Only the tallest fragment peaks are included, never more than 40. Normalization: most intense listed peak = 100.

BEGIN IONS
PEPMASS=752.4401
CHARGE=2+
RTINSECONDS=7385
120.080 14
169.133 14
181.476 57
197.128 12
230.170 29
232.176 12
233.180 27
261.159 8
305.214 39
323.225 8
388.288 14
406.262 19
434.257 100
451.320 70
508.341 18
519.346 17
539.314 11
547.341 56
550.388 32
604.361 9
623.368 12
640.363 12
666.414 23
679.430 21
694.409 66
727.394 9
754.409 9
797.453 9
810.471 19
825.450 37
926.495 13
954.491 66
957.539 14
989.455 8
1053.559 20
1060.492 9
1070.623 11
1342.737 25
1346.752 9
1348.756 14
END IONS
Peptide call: [+304.2071]-ELFMEVK[+304.2071] (near certain, 99%)
Chemical formula: C57[13C]14H116N10[15N]4O18S; Theoretical neutral mass: 1502.8664 Da; Error: -0.5 ppm; Matched intensity: 67%
Fragment matches: 434.257 b1, 451.320 y1, 954.491 b5, 694.409 b3, 547.341 b2, 305.214 whole tag, 825.450 b4, 550.388 y2, 666.414 a3, 679.430 y3, 1053.559 b6, 406.262 a1, 810.471 y4, 519.346 a2, 957.539 y5, 120.080 Imm-F, 926.495 a5, 1070.623 y6, 797.453 a4, 261.159 int(LF)

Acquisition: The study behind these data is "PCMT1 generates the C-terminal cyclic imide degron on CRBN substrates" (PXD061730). Species in the dataset: Homo sapiens and Mus musculus. Conditions of this sample: run type: fraction series; material: hippocampus; tmt channels: wild type and Crbn knockout mice (4 each); fraction: 10. The peptides result from digestion with trypsin. Instrument: Orbitrap Eclipse; fragmentation: HCD.